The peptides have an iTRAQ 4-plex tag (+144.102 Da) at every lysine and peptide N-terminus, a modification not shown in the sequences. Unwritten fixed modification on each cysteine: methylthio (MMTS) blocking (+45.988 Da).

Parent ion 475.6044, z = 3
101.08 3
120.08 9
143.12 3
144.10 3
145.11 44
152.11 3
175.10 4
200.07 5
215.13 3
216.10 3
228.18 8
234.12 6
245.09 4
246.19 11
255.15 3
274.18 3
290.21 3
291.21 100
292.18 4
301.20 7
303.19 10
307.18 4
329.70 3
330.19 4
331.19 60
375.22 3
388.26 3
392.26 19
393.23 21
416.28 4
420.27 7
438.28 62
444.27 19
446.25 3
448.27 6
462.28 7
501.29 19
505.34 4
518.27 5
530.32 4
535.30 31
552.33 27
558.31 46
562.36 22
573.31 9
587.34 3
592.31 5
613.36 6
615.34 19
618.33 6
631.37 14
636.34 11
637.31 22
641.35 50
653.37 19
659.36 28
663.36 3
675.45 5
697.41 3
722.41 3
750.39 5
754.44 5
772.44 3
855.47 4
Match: WLGGTLTNFK
Chance of being right: 99%
Modifications: only the fixed ones
Theoretical neutral mass: 1423.8067 Da
Share of listed intensity explained: 67%
Bond coverage: 9 of 9
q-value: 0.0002
Protein match: Small ribosomal subunit protein uS2 (rpsB, A0A2W1KH19)
Protein positions: 97-106
Taxon: Acidithiobacillus ferrooxidans
Order not fixed by the main ion series: none
Fragment annotation:
291.21,y_1
438.28,y_2
552.33,y_3
653.37,y_4
331.19,b_1
444.27,b_2
501.29,b_3
558.31,b_4
659.36,b_5
772.44,b_6
274.18,y_1-17
535.30,y_3-17
636.34,y_4-17
375.22,y_5-17(2+)
641.35,b_5-18
754.44,b_6-18
855.47,b_7-18
303.19,a_1
416.28,a_2
530.32,a_4
120.08,immonium F
145.11,whole tag

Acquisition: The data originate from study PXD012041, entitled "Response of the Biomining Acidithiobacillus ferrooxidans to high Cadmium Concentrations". The biological source of the sample is Acidithiobacillus ferrooxidans ATCC 53993. Experimental condition: strain: ATCC 53993; material: cells; itraq mix: control (114), adapted to 100 mM CdSO4 (115), 60 min shock in 75 mM CdSO4 (116). Proteins were subjected to digestion with trypsin. The experiment used TripleTOF 5600 as its mass spectrometer.